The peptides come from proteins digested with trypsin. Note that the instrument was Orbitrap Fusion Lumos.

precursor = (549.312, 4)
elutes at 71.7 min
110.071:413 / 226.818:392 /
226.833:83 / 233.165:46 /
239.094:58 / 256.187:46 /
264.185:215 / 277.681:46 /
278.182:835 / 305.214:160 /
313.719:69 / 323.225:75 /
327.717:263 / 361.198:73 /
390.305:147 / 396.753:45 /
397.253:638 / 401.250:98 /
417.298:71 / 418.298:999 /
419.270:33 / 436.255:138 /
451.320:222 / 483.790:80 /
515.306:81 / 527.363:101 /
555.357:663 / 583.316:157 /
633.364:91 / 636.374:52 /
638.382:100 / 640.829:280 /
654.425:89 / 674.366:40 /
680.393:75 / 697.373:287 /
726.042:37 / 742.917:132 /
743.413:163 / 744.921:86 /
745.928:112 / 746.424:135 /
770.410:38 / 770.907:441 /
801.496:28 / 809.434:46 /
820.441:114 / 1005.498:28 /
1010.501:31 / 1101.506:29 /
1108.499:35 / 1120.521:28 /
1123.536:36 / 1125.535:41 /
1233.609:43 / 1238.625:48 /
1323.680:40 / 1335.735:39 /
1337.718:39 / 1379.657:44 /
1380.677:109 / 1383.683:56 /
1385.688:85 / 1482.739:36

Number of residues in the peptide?
It has 12 residues.

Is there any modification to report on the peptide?
Yes, it is modified: a TMTpro tag on the N-terminus and a TMTpro tag on K12.

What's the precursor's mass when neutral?
By the relation M = (m/z − 1.00728) × 4, M is 2193.219 Da.

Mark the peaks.
110.071 = immonium H; 278.182 = b2 2+; 305.214 = cleaved tag; 327.717 = b3 2+; 390.305 = a1; 397.253 = y3 2+; 401.250 = b4 2+; 418.298 = b1; 451.320 = y1; 515.306 = b6 2+; 527.363 = a2; 555.357 = b2; 583.316 = y6 2+; 640.829 = y7 2+; 654.425 = b3; 697.373 = y8 2+; 770.907 = y9 2+; 801.496 = b4; 820.441 = y10 2+

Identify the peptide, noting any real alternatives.
[TMTpro]-LHVFLDQEDWRK[TMTpro]
Confidence: near certain

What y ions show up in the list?
y1, y3, y6, y7, y8, y9 and y10.

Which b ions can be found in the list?
b1, b2, b3, b4 and b6.

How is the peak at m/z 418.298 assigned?
The identity of the m/z 418.298 peak is b1: the first residue (L), charge 1+.